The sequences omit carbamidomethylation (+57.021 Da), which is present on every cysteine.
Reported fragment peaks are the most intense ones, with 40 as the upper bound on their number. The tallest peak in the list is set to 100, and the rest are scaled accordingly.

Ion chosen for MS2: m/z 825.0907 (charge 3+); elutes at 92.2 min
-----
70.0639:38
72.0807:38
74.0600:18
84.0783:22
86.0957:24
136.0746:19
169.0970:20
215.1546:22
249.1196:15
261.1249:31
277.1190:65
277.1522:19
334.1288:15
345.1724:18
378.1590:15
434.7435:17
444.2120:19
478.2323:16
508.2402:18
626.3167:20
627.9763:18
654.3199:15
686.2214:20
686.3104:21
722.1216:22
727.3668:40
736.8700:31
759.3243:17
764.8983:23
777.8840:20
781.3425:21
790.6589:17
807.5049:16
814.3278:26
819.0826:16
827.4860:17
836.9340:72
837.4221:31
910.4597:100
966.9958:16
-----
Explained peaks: 727.37 is y7; 736.87 is y13^2; 836.93 is y15^2; 910.46 is y16^2; 967.00 is y17^2; 277.12 is b2; 378.16 is b3; 654.32 is b5; 249.12 is a2; 626.32 is a5; 819.08 is p-18^3; 277.15 is int YL; 70.06 is imm. P; 74.06 is imm. T; 86.10 is imm. L/I; 136.07 is imm. Y
Candidate sequences:
  FETYLFSLFNENLKPGPTAER: good, 90%
PTMs: none
Chemical formula: C115H169N27O34
Mass error: +7.2 ppm
Intensity explained: 51%
Backbone bonds with an ion: 7 of 20
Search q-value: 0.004
Source protein: glucan endo-1,3-beta-D-glucosidase (L484_000600, W9QMR0)
Order not shown by the fragments: F1-E2, S7-L8, F9-K14, P15-R21

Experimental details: Species of origin: Morus alba. Sample details: material: suspension culture cells; extract: total protein, phenol extraction, tryptic digest; time: 24 h. Proteins were cut into peptides with trypsin. For these measurements the instrument was 6550 iFunnel Q-TOF LC/MS and fragmentation was done by CID.